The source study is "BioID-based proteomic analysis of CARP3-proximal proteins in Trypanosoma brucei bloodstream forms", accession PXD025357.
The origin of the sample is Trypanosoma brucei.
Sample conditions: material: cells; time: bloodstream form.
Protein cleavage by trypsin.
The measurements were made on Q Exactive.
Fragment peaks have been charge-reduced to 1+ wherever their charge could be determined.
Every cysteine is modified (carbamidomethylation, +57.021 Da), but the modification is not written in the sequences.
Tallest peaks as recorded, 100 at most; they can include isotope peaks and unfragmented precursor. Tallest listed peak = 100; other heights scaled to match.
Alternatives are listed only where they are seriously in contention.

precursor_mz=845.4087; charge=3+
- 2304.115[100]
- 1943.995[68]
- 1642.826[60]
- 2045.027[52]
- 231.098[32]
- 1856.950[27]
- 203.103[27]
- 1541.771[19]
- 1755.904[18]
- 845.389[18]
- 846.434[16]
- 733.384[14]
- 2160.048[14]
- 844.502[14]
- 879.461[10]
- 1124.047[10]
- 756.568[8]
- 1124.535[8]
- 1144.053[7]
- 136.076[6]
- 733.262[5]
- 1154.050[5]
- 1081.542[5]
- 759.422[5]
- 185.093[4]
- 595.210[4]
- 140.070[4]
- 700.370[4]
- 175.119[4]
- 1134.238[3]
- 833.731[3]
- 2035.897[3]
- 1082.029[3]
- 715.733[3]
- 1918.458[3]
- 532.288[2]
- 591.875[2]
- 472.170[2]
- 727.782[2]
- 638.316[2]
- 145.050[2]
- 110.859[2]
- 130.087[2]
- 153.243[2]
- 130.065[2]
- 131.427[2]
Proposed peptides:
1. TEGSDTSTITSQQVGGREPAPPYR [high]
Formula: C105H168N32O41; Monoisotopic mass: 2533.2045 Da; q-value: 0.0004; Protein: AAA ATPase, putative (Tb11.01.4940, Q382K0); Location: 101-124; Observed mass: 2533.204 Da
Interpreted peaks:
175.119,y1
532.288,y4
700.370,y6
1541.771,y14
1642.826,y15
1755.904,y16
1856.950,y17
1943.995,y18
2045.027,y19
2160.048,y20
1124.047,y21^2
2304.115,y22
231.098,b2
1081.542,y10-18
1144.053,y22-17^2
472.170,b5-18
203.103,a2
136.076,immonium Y